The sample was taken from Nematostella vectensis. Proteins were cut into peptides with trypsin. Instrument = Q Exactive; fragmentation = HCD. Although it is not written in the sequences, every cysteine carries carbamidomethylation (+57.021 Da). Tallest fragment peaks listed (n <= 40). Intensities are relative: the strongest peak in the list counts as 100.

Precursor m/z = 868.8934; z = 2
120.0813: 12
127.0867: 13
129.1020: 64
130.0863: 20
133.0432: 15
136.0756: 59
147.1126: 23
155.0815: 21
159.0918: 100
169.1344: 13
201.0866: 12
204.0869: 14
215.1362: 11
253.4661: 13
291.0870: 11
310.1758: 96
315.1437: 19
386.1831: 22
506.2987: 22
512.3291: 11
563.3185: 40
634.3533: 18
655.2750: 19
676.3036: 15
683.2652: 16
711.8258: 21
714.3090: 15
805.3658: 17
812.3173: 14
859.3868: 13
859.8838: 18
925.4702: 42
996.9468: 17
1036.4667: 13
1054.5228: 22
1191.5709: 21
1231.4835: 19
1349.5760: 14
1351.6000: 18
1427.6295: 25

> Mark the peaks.
159.0918 imm W | 310.1758 y2 | 129.1020 y1-H2O | 136.0756 imm Y | 925.4702 y9 | 563.3185 y5 | 1427.6295 b14 | 147.1126 y1 | 506.2987 y4 | 1054.5228 y10 | 386.1831 b4 | 1191.5709 y11 | 155.0815 internal-GP | 711.8258 y13(2+) | 130.0863 y1-NH3 | 655.2750 a6 | 1231.4835 b12 | 315.1437 b3 | 634.3533 y6 | 859.8838 precursor-H2O(2+) | 1351.6000 y12 | 683.2652 b6 | 133.0432 imm C(cam) | 676.3036 y12(2+) | 714.3090 b14(2+) | 812.3173 b7 | 127.0867 internal-GP-CO

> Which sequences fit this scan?
1. GAWACHEGAYAGPVYK - 0.99

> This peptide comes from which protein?
Uncharacterized protein (NEMVEDRAFT_v1g202490, A7RUV3), residues 138 to 153.

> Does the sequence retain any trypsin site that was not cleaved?
Missed cleavages: none.

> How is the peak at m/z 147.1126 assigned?
At m/z 147.1126: y1, corresponding to the last residue (K), charge 1+.